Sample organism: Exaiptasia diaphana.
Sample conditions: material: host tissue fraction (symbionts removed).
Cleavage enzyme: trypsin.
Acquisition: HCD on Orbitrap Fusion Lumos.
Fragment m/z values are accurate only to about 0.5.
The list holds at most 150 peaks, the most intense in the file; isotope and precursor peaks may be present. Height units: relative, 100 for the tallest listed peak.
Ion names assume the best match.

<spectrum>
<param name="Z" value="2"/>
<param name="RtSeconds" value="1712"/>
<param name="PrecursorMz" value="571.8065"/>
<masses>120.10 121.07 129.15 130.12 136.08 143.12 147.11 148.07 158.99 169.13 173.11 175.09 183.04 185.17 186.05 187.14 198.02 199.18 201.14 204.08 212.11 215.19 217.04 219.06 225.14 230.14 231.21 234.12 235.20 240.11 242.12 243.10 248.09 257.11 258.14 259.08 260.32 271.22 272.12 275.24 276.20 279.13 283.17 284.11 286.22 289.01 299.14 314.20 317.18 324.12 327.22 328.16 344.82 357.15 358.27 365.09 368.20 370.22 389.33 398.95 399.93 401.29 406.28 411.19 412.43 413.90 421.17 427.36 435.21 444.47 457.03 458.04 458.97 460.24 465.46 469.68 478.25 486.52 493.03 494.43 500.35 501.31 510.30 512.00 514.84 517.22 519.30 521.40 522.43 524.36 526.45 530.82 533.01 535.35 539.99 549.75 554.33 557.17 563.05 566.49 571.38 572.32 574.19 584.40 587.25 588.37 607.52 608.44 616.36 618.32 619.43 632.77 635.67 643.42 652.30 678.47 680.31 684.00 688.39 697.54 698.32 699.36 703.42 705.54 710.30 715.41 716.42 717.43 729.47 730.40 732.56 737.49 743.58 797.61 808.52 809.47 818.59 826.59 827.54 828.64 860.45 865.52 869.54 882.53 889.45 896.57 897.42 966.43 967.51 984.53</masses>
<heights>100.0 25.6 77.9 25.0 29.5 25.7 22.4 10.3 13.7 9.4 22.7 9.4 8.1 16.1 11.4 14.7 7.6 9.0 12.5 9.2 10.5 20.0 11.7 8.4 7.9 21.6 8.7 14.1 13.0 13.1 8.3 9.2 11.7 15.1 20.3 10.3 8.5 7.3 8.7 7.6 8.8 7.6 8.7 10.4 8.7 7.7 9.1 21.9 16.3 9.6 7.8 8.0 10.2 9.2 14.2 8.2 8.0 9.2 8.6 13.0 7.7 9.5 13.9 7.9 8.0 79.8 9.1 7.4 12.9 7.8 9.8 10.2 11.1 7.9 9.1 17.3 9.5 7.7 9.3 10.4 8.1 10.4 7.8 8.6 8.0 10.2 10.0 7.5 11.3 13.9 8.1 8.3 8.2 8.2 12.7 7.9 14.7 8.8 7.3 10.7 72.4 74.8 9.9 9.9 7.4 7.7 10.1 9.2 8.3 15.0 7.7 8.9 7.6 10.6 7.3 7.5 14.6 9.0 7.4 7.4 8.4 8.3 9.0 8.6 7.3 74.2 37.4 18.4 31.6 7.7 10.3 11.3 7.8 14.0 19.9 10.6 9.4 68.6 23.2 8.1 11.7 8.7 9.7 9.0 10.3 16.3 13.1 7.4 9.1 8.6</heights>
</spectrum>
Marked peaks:
- y8^2+, 413.90
- y1-H2O, 129.15
- y8, 826.59
- y7, 729.47
- y8 M+1, 827.54
- b2, 173.11
- y1, 147.11
- b3, 230.14
- b4, 317.18
- y4, 406.28
- b8, 737.49
- b3-H2O, 212.11
- y5-H2O, 501.31
- y5, 519.30
- b4-H2O, 299.14
- y7 M+1, 730.40
Shortlist:
* DGGSPPLIGTTK: very high, 99%
Modifications: none
Share of listed intensity explained: 20%
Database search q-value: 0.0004
Protein's organism: Exaiptasia diaphana
Order not shown by the fragments: D1-G2, P6-L7, G9-T11